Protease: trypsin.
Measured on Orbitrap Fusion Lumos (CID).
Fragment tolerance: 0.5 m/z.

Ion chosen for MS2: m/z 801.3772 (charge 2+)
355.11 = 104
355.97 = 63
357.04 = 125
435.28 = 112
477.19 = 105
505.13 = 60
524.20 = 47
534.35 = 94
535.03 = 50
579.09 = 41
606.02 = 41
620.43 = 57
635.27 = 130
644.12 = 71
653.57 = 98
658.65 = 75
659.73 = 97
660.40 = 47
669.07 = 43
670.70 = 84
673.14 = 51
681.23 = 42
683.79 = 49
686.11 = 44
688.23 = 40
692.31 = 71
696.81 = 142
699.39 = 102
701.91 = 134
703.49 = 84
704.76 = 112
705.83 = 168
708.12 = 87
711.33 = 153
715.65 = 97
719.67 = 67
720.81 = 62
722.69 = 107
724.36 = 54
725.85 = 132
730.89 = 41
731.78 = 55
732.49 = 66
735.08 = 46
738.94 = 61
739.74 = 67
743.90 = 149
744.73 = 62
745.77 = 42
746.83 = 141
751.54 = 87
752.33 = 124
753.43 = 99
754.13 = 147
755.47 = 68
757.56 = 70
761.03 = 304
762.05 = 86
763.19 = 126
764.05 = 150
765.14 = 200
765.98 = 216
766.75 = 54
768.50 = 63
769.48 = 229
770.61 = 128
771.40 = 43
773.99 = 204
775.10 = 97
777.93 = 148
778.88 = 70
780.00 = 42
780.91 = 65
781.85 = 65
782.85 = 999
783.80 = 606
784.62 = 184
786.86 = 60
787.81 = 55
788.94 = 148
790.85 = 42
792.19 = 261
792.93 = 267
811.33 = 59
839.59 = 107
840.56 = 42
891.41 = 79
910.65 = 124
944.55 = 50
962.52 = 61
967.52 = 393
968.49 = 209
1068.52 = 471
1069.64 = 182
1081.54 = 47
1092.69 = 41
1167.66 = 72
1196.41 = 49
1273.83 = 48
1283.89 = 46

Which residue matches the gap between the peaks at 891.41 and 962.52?
The gap is 71.11, which matches alanine (A), residue mass 71.04.

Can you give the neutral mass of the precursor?
Subtract 1.00728 from the m/z and multiply the result by 2: 1600.740 Da.

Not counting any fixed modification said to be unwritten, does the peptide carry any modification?
Yes. Reportable: dioxidation on M1.

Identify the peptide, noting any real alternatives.
M[+31.9898]VGDVTGAQAYASTAK
Estimated confidence: very likely, 85%

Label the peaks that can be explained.
- b4, 435.28
- y5, 477.19
- b5, 534.35
- b6, 635.27
- b7, 692.31
- y7, 711.33
- b8, 763.19
- parent-H2O++, 792.19
- y8, 839.59
- y8 isotope, 840.56
- b9, 891.41
- y9, 910.65
- b10-H2O, 944.55
- b10, 962.52
- y10, 967.52
- y10 isotope, 968.49
- y11, 1068.52
- y11 isotope, 1069.64
- y12, 1167.66
- b12, 1196.41

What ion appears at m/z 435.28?
That's b4 at m/z 435.28, in other words the first 4 residues (MVGD), charge 1+.